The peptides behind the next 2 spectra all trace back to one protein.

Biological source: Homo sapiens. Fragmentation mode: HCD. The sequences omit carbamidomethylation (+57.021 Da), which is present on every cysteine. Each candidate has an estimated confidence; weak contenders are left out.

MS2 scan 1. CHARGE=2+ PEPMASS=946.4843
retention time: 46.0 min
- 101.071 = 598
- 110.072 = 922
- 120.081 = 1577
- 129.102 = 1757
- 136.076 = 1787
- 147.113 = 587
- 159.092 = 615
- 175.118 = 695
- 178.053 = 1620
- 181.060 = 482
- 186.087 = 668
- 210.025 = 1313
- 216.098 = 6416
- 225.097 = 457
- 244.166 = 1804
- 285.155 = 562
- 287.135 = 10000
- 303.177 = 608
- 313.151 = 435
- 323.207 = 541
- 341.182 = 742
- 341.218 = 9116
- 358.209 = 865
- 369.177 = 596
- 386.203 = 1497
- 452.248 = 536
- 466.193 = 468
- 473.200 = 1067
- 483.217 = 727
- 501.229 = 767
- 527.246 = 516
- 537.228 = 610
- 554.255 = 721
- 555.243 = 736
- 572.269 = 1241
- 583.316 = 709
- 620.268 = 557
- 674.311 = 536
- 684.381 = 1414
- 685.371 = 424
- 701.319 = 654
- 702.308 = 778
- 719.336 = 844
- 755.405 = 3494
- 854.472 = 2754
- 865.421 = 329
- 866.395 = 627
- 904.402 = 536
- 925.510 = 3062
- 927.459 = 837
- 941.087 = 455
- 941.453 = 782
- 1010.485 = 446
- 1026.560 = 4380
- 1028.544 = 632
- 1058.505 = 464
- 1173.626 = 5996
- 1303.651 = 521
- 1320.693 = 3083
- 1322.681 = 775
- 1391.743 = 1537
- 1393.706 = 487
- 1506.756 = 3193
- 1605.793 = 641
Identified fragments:
101.07 → imm. Q
120.08 → imm. F
129.10 → y(1)-18
147.11 → y(1)
186.09 → NA internal
216.10 → b(2)
244.17 → y(2)
285.16 → NAV internal
287.14 → b(3)
323.21 → y(3)-18
341.22 → y(3)
358.21 → a(4)
369.18 → b(4)-17
386.20 → b(4)
452.25 → y(4)-17
483.22 → b(5)-18
501.23 → b(5)
554.26 → b(6)-18
555.24 → b(6)-17
572.27 → b(6)
583.32 → y(5)
701.32 → b(7)-18
702.31 → b(7)-17
719.34 → b(7)
755.41 → y(7)
854.47 → y(8)
925.51 → y(9)
1026.56 → y(10)
1173.63 → y(11)
1320.69 → y(12)
1391.74 → y(13)
1506.76 → y(14)
First choice: TNAVDAFFTAVATNQPPK
Confidence in the match: 99%

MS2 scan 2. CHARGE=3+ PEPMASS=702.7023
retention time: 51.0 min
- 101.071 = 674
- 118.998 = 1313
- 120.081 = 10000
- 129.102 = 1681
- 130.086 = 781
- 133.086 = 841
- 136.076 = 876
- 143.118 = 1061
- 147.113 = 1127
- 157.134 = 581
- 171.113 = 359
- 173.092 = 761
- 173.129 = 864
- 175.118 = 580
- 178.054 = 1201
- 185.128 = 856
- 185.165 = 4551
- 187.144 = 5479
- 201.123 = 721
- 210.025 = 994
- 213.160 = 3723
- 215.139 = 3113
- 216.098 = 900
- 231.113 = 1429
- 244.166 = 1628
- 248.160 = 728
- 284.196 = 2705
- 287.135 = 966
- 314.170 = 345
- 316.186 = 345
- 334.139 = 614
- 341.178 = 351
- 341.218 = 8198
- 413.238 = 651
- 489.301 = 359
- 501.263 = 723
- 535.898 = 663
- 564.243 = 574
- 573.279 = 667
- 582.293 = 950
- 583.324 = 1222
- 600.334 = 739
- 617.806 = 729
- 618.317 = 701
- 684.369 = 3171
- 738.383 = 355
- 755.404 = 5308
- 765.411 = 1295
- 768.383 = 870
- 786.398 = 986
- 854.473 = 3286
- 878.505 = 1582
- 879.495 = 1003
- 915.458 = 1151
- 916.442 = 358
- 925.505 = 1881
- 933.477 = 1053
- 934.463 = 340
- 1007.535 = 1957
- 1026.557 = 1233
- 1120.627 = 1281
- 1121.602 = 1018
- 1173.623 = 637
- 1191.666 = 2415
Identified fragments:
101.07 → imm. Q
120.08 → imm. F
129.10 → y(1)-18
130.09 → y(1)-17
147.11 → y(1)
171.11 → y(3)^2+
173.09 → TA internal
187.14 → a(2)
215.14 → b(2)
216.10 → TN internal
244.17 → y(2)
287.14 → TNA internal
316.19 → b(3)
334.14 → DAF internal
341.22 → y(3)
501.26 → b(5)
583.32 → y(5)
600.33 → b(6)
684.37 → y(6)
738.38 → y(7)-17
755.40 → y(7)
768.38 → b(8)-18
786.40 → b(8)
854.47 → y(8)
915.46 → b(9)-18
916.44 → b(9)-17
925.51 → y(9)
1026.56 → y(10)
1173.62 → y(11)
First choice: TLTNAVDAFFTAVATNQPPK
Confidence in the match: 99%

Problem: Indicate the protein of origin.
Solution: Breast cancer anti-estrogen resistance protein 1 (BCAR1, P56945).

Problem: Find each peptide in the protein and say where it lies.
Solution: TLTNAVDAFFTAVATNQPPK (757-776), TNAVDAFFTAVATNQPPK (759-776).

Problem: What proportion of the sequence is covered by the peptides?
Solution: The covered part amounts to 20 of 870 residues (2%).